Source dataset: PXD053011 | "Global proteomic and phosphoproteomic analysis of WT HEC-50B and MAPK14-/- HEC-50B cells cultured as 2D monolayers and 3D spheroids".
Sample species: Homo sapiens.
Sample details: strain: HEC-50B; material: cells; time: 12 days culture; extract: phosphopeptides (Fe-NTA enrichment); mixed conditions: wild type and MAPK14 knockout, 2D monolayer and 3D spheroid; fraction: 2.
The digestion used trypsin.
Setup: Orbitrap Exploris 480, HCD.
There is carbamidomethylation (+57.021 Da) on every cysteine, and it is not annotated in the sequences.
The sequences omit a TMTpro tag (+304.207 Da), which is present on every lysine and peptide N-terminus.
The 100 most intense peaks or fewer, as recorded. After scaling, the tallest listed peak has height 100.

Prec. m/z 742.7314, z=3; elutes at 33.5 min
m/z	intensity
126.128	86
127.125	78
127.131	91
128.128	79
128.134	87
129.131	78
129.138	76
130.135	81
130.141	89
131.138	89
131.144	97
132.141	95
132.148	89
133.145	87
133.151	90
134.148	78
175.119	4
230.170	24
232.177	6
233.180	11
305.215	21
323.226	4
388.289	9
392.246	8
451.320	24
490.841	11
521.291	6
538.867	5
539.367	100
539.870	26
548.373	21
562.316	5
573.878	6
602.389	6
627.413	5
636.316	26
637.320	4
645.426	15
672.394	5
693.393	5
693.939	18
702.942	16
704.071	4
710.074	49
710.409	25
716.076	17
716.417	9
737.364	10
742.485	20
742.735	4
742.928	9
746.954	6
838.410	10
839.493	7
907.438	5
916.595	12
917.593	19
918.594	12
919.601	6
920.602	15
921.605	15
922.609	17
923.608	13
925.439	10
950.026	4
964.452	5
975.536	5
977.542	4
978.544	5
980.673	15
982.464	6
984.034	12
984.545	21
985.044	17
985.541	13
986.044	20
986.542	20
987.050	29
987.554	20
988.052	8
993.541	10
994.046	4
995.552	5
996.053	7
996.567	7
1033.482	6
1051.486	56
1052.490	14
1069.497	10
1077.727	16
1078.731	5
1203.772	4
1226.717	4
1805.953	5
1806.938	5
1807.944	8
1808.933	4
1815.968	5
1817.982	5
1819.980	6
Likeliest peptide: SEDTTSGS(ph)PPKK
Confidence: 99%
Mods: phosphorylation on S8
Chemical formula: C74[13C]21H160N17[15N]6O34P
Precursor mass error: -1.7 ppm
Intensity explained: 76%
Bonds covered: 10 of 11
Protein: Apoptosis inhibitor 5 (API5, Q9BZZ5)
Ions assigned:
tag reporter: 126.13
tag reporter: 127.13
tag reporter: 127.13
tag reporter: 128.13
tag reporter: 128.13
tag reporter: 129.13
tag reporter: 129.14
tag reporter: 130.14
tag reporter: 130.14
tag reporter: 131.14
tag reporter: 131.14
tag reporter: 132.14
tag reporter: 132.15
tag reporter: 133.15
tag reporter: 133.15
tag reporter: 134.15
whole tag: 305.22
b1: 392.25
y1: 451.32
y3²⁺: 490.84
b2: 521.29
y4²⁺: 539.37
y4²⁺ isotope: 539.87
y5-H3PO4²⁺: 573.88
y6-H3PO4²⁺: 602.39
internal PPK: 627.41
b3: 636.32
b3 isotope: 637.32
p-H3PO4³⁺: 710.07
p-H3PO4³⁺ isotope: 710.41
b4: 737.36
p³⁺: 742.74
y9-H3PO4²⁺: 746.95
b5: 838.41
b6-H2O: 907.44
b6: 925.44
b7-H2O: 964.45
y3: 980.67
b7: 982.46
b8-H3PO4: 1051.49
b8-H3PO4 isotope: 1052.49
y4: 1077.73
y4 isotope: 1078.73
y6-H3PO4: 1203.77
y5-H2O: 1226.72